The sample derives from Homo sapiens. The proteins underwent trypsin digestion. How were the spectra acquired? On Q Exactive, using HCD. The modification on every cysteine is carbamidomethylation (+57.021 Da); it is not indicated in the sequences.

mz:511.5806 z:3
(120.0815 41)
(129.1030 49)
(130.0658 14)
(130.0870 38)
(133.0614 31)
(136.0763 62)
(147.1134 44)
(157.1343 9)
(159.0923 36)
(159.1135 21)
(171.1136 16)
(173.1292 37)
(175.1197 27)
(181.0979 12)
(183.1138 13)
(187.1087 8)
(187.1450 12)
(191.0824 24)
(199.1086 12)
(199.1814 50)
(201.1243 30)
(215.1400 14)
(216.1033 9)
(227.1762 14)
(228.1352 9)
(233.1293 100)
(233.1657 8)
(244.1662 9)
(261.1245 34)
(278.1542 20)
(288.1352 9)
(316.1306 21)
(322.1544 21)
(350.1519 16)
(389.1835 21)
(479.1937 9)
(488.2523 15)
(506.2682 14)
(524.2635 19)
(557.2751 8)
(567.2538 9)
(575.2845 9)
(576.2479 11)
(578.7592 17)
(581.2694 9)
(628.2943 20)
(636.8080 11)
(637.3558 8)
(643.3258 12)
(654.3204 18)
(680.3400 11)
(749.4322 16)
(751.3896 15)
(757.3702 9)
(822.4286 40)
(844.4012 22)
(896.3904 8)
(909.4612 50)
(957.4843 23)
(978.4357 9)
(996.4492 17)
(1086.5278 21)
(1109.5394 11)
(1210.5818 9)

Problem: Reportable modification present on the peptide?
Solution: No.

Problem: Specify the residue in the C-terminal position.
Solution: The residue is lysine (K).

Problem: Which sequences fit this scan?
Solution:
- PYWELSNHEVMK [99%]

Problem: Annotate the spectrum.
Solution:
233.1293 → a2
136.0763 → imm Y
129.1030 → y1-H2O
147.1134 → y1
130.0870 → y1-NH3
159.0923 → imm W
261.1245 → b2
957.4843 → y8
844.4012 → y7
1086.5278 → y9
278.1542 → y2
628.2943 → b10(2+)
578.7592 → b9(2+)
488.2523 → y4-H2O
506.2682 → y4
643.3258 → y5
636.8080 → y10(2+)
576.2479 → b4
479.1937 → YWE internal
757.3702 → y6

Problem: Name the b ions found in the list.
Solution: b2, b4, b9 and b10.

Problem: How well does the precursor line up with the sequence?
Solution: Calculated m/z: 511.5783; error: +4.6 ppm.

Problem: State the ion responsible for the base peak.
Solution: The peak at m/z 233.1293 comes from a2, that is, the first 2 residues (PY), charge 1+, minus CO.